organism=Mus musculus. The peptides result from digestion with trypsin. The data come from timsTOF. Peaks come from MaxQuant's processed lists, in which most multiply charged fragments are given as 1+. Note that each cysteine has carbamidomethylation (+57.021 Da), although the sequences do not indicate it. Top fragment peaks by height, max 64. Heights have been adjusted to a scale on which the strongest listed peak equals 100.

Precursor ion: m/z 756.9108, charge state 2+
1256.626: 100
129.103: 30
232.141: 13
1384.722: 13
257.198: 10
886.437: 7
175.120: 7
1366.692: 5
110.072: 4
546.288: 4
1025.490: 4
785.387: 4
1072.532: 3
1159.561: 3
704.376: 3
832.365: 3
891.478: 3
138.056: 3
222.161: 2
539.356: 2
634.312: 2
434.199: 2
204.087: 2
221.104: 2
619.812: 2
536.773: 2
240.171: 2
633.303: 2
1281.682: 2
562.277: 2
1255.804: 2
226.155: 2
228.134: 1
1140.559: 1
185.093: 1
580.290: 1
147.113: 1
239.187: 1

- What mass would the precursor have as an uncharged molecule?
  The neutral mass is 1511.807 Da, from (m/z − 1.00728) × 2.

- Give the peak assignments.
  y1+ = 175.120 | y2+ = 232.141 | y4+ = 434.199 | y7+ = 785.387 | y8+ = 886.437 | y10+ = 1072.532 | y10++ = 536.773 | y11+ = 1159.561 | y11++ = 580.290 | y12+ = 1256.626 | y13+ = 1384.722 | b2+ = 257.198 | b12+ = 1281.682 | y12-H2O++ = 619.812 | b2-H2O+ = 239.187 | b2-NH3+ = 240.171 | internal PS = 185.093 | internal KP = 226.155 | imm(H) = 110.072

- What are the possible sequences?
  KKPSSVTTHLSDGR, 99%

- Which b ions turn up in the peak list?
  b2 and b12.

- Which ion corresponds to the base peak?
  The m/z 1256.626 peak is y12+, meaning the last 12 residues (PSSVTTHLSDGR), charge 1+.

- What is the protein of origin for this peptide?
  Neutral alpha-glucosidase C (Ganc, Q8BVW0), residues 852 to 865; the same sequence is also encoded elsewhere (other genes: 1).